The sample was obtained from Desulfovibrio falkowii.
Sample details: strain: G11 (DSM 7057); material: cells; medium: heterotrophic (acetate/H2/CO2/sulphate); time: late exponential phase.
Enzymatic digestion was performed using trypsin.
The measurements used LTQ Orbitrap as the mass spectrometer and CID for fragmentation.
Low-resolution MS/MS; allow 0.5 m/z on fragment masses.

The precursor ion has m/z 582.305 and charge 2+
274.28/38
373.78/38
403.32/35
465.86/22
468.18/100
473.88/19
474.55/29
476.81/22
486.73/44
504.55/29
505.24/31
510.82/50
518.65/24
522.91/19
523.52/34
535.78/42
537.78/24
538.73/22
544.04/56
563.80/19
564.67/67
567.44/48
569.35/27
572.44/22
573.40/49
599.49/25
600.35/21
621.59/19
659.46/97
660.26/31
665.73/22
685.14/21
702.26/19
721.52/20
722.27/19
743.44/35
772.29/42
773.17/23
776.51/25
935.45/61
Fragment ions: {"y8 2+": 468.18, "y6": 659.46, "y8": 935.45, "precursor-H2O 2+": 573.40, "y7": 772.29, "y2": 274.28, "y3": 403.32, "b7-H2O": 743.44, "y6 isotope": 660.26, "b4": 505.24, "y4": 474.55, "y7 isotope": 773.17}
Proposed peptide: EVYLGQAEVR (almost certain, 99%)
Mods: none
Calculated mass: 1162.5982 Da
Explained intensity: 41%
Cleavages seen: 6 of 9
From protein: Translation initiation factor IF-2 (infB, A0ABQ0EC48)
Protein's organism: Desulfovibrio falkowii
Measured neutral mass: 1162.595 Da